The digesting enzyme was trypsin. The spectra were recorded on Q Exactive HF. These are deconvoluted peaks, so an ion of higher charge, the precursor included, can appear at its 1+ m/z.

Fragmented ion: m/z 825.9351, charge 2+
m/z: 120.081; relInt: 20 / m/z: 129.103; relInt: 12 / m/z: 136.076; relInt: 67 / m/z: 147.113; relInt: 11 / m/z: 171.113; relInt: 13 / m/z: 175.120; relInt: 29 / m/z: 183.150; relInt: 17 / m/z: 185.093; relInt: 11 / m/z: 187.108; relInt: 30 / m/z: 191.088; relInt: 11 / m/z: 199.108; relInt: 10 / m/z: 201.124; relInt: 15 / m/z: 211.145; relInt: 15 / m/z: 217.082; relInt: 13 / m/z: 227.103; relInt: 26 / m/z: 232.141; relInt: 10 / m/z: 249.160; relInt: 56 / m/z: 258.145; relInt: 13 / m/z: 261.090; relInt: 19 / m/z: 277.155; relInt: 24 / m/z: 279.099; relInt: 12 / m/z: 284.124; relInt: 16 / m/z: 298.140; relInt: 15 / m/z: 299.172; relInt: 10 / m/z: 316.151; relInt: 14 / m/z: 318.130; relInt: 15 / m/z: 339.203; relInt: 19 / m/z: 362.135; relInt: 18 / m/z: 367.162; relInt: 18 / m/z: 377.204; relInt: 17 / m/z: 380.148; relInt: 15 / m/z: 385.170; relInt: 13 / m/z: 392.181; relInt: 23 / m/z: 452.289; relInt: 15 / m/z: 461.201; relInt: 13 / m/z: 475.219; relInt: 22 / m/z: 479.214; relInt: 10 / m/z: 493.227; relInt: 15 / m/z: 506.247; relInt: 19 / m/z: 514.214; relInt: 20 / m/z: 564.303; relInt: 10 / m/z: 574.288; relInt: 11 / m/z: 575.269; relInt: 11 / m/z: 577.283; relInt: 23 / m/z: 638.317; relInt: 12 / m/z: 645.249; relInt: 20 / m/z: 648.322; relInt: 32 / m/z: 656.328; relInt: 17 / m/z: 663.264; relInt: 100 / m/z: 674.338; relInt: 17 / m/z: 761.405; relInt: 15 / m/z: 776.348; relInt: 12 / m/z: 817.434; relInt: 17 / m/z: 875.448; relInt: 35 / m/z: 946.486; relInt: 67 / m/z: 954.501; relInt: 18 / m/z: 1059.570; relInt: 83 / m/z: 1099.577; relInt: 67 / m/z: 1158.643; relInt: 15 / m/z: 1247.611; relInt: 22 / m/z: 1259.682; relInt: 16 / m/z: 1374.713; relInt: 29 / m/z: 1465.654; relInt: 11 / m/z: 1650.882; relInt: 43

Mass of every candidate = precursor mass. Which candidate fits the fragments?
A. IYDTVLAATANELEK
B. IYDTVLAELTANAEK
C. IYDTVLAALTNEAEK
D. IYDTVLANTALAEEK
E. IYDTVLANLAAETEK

IYDTVLANLAAETEK, labeled E. Matched b and y ions: 10 for A, 10 for B, 10 for C, 11 for D and 15 for E.

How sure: 0.99
Interpreted peaks:
* 147.113 = y1
* 377.204 = y3
* 506.247 = y4
* 577.283 = y5
* 648.322 = y6
* 761.405 = y7
* 875.448 = y8
* 946.486 = y9
* 1059.570 = y10
* 1158.643 = y11
* 1259.682 = y12
* 1374.713 = y13
* 277.155 = b2
* 392.181 = b3
* 493.227 = b4
* 129.103 = y1-H2O
* 258.145 = y2-H2O
* 475.219 = b4-H2O
* 574.288 = b5-H2O
* 249.160 = a2
* 201.124 = int TV
* 217.082 = int DT
* 279.099 = int YD
* 298.140 = int DTV-H2O
* 299.172 = int LAN
* 316.151 = int DTV
* 362.135 = int YDT-H2O
* 380.148 = int YDT
* 479.214 = int YDTV
* 136.076 = imm Y